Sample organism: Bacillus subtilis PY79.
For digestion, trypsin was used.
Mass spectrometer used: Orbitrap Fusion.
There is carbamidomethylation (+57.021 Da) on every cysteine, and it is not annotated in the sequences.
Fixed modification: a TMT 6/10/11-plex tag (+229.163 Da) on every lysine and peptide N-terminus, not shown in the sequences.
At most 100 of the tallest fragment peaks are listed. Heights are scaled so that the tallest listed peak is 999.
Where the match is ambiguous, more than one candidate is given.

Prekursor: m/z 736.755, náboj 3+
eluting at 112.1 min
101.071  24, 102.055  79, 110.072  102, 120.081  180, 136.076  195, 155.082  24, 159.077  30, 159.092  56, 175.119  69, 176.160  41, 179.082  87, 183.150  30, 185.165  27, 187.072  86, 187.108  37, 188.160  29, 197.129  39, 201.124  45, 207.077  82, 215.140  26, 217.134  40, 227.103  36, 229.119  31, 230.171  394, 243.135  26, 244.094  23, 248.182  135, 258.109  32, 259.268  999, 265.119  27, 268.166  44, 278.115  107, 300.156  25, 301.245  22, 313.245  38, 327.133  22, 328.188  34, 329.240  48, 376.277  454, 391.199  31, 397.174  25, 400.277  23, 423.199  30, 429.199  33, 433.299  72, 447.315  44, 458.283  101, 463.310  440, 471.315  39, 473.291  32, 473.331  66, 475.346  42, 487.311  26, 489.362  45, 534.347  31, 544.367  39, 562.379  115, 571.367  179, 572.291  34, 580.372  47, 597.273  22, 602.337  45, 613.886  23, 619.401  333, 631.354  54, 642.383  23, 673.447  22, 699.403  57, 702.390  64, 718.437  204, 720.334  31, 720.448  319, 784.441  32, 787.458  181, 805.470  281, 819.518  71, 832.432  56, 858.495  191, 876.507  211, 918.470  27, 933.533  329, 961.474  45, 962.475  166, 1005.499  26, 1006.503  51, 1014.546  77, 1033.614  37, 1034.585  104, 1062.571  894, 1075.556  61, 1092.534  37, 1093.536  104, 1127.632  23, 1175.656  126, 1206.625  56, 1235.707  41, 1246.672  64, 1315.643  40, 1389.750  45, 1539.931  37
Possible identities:
1. VEIFSAGEIVDVTGVSK (confidence 99%)
Modified residues: only the fixed ones
Molecular formula: C94[13C]8H168N20[15N]2O31
Theoretical neutral mass: 2207.2455 Da
Intensity explained: 57%
Cleavages seen: 15 of 16
Species: Bacillus subtilis
Neutral mass: 2207.243 Da
Interpreted peaks:
* 1062.571 = b8
* 376.277 = y1
* 463.310 = y2
* 230.171 = intact tag
* 619.401 = y4
* 933.533 = b7
* 720.448 = y5
* 805.470 = b5
* 876.507 = b6
* 718.437 = b4
* 858.495 = b6-H2O
* 787.458 = b5-H2O
* 120.081 = immonium F
* 571.367 = b3
* 1175.656 = b9
* 562.379 = y3
* 458.283 = b2
* 187.072 = int(GE)
* 102.055 = immonium E
* 819.518 = y6
* 329.240 = b1
* 1389.750 = b11
* 201.124 = int(VT)
* 544.367 = y3-H2O
* 187.108 = int(VS)
* 1033.614 = y8
* 328.188 = int(IVD)
* 258.109 = int(AGE)
* 159.077 = int(SA)
* 243.135 = int(EI)
* 215.140 = int(EI-CO)
* 300.156 = int(GEI)
* 301.245 = a1